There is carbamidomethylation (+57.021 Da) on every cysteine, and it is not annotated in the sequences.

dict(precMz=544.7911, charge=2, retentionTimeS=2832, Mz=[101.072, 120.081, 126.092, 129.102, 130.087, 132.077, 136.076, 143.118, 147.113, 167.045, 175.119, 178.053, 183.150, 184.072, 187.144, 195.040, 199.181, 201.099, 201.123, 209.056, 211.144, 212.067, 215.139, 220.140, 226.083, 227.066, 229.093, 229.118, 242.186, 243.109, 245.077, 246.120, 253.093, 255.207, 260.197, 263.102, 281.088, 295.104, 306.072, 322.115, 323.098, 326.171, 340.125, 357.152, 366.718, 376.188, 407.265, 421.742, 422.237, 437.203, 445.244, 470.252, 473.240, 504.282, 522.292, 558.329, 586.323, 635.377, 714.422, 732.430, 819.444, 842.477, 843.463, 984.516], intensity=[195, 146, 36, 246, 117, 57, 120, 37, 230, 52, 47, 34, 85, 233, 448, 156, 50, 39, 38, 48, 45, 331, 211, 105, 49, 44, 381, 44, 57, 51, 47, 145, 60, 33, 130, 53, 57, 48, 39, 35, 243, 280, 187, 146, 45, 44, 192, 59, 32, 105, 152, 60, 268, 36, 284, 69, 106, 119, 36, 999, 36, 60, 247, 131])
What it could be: {"NNQPIDFLK": "99%"}
Formula: C49H77N13O15
Theoretical neutral mass: 1087.5662 Da
Precursor mass error: +1.3 ppm
Matched intensity: 64%
Backbone bonds with an ion: 7 of 8
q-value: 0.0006
Observed mass: 1087.568 Da
Termini: one end was not made by the enzyme
Order not fixed by the main ion series: none
What each peak is:
147.113 → y1 +K
260.197 → y2 +L
407.265 → y3 +F
522.292 → y4 +D
635.377 → y5 +I
732.430 → y6 +P
366.718 → y6^2+
229.093 → b2 +NN
357.152 → b3 +Q
129.102 → y1-H2O
130.087 → y1-NH3
242.186 → y2-H2O
504.282 → y4-H2O
714.422 → y6-H2O
842.477 → y7-H2O
843.463 → y7-NH3
421.742 → y7-H2O^2+
422.237 → y7-NH3^2+
212.067 → b2-NH3
340.125 → b3-NH3
201.099 → a2
183.150 → int. PI-CO
201.123 → int. ID-CO
211.144 → int. PI
229.118 → int. ID
243.109 → int. NQ
263.102 → int. DF
326.171 → int. PID
376.188 → int. IDF
473.240 → int. PIDF
586.323 → int. PIDFL
101.072 → imm. Q
120.081 → imm. F

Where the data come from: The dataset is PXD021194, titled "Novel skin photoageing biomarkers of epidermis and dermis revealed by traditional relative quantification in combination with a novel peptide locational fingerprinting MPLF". Sample organism: Homo sapiens. The sample was digested using trypsin. Data were collected with HCD fragmentation on Q Exactive.